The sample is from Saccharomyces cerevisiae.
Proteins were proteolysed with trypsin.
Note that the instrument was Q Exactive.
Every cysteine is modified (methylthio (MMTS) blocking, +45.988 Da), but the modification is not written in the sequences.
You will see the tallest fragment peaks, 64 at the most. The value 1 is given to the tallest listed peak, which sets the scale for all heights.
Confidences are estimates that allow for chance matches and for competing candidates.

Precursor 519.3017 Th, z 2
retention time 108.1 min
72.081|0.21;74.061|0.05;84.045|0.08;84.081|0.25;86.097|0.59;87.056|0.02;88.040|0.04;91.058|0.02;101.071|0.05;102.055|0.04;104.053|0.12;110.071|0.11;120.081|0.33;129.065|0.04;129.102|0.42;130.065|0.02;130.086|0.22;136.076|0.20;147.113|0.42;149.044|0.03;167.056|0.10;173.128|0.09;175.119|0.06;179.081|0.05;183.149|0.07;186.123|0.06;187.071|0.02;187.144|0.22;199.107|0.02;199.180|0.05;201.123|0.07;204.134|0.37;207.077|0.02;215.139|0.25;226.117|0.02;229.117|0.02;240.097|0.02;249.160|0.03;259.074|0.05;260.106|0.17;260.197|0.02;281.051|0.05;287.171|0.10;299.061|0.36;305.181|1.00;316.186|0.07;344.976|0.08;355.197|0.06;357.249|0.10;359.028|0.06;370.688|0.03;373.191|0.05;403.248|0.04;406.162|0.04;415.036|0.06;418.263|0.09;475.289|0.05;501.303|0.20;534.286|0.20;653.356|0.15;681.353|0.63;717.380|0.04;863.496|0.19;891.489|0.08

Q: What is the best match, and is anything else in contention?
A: RFVMFPIK (secure, 99%)

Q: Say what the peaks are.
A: imm. V (72.081), imm. K-NH3 (84.081), imm. L/I (86.097), imm. M (104.053), imm. F (120.081), y1-H2O (129.102), y1-NH3 (130.086), y1 (147.113), y2 (260.197), y3 (357.249), b3 (403.248), b4 (534.286), a5 (653.356), b5 (681.353), a7 (863.496), b7 (891.489)

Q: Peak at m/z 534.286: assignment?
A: The ion at m/z 534.286 is b4, corresponding to the first 4 residues (RFVM), charge 1+.

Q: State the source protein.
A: Ribonucleoside-diphosphate reductase small chain 2 (RNR4, P49723), residues 34 to 41.